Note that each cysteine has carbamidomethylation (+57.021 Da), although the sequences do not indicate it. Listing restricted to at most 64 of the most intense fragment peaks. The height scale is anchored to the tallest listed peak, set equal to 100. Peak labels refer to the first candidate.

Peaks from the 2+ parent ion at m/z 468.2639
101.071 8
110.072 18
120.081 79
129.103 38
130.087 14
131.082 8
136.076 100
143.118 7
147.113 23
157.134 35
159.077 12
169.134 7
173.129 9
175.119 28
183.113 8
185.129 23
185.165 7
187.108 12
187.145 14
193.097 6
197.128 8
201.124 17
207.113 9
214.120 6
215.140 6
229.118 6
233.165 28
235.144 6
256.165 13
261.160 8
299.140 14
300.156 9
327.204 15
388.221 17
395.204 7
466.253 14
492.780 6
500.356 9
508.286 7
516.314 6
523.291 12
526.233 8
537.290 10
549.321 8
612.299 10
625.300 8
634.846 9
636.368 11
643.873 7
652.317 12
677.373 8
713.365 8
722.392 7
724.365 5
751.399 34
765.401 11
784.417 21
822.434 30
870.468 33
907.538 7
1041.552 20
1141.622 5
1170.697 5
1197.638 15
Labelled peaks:
| m/z | ion |
|---|---|
| 120.081 | immonium F |
| 129.103 | y1-H2O+ |
| 157.134 | a2+ |
| 751.399 | y6+ |
| 822.434 | y7+ |
| 147.113 | y1+ |
| 185.129 | b2+ |
| 130.087 | y1-NH3+ |
| 523.291 | y4+ |
| 636.368 | y5+ |
| 300.156 | b3+ |
| 101.071 | immonium Q |
Proposed peptide: LADIFQTK - near certain, 99%
Modified residues: none
Matched intensity: 33%
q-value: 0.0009
Precursor neutral mass: 934.513 Da
Residues whose order the peaks leave open: F5-T7

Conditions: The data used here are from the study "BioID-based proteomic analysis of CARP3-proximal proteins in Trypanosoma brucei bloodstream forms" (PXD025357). The sample was obtained from Trypanosoma brucei. Conditions of this sample: material: cells; time: bloodstream form. The protein sample was treated with trypsin for digestion. Acquired on Q Exactive. Note that fragments of known charge are reported as if singly charged.